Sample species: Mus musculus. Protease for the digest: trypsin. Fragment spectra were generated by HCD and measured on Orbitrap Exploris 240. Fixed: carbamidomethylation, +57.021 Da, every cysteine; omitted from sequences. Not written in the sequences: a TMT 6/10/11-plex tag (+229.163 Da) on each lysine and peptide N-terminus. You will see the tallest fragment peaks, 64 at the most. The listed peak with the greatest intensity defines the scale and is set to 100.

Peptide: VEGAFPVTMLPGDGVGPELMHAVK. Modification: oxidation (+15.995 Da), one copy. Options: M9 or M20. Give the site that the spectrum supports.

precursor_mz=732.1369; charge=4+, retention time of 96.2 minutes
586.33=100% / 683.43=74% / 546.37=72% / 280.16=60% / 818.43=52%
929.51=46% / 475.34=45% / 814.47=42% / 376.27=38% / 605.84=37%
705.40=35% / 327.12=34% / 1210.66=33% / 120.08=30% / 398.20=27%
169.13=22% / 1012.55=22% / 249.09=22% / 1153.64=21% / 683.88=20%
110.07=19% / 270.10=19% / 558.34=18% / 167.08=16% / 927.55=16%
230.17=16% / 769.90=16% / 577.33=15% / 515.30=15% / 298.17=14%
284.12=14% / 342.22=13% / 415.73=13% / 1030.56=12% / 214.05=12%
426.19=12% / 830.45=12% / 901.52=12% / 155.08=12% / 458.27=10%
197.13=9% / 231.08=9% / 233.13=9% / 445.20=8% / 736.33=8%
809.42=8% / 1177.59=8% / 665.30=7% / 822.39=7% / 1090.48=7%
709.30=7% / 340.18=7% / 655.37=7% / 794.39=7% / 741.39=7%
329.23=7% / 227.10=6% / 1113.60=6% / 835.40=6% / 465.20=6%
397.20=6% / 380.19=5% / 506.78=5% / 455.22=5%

A fit to y9²⁺ at 605.84, y5 at 814.47 and y14²⁺ at 818.43 is obtained with M9 and not with M20. The residue carrying it is M9: VEGAFPVTM[Oxidation]LPGDGVGPELMHAVK.

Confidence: 99%
What each peak is: 110.07 -> imm. H, 120.08 -> imm. F, 155.08 -> PG internal, 169.13 -> PV-CO internal, 197.13 -> PV internal, 227.10 -> PE internal, 230.17 -> tag ion, 231.08 -> TM[Oxidation]-H2O internal, 249.09 -> TM[Oxidation] internal, 270.10 -> PGD internal, 280.16 -> PVT-H2O internal, 284.12 -> GPE internal, 298.17 -> PVT internal, 327.12 -> PGDG internal, 329.23 -> b1, 340.18 -> PEL internal, 342.22 -> y4²⁺, 376.27 -> y1, 397.20 -> GPEL internal, 426.19 -> PGDGV internal, 445.20 -> PVTM[Oxidation] internal, 458.27 -> b2, 475.34 -> y2, 515.30 -> b3, 546.37 -> y3, 558.34 -> a4, 577.33 -> y8²⁺, 586.33 -> b4, 605.84 -> y9²⁺, 655.37 -> y10²⁺, 683.43 -> y4, 683.88 -> y11²⁺, 741.39 -> y12²⁺, 769.90 -> y13²⁺, 809.42 -> y14-H2O²⁺, 814.47 -> y5, 818.43 -> y14²⁺, 830.45 -> b6, 901.52 -> a7, 927.55 -> y6, 929.51 -> b7, 1012.55 -> b8-H2O, 1030.56 -> b8, 1113.60 -> b9-CH4SO, 1153.64 -> y8, 1177.59 -> b9, 1210.66 -> y9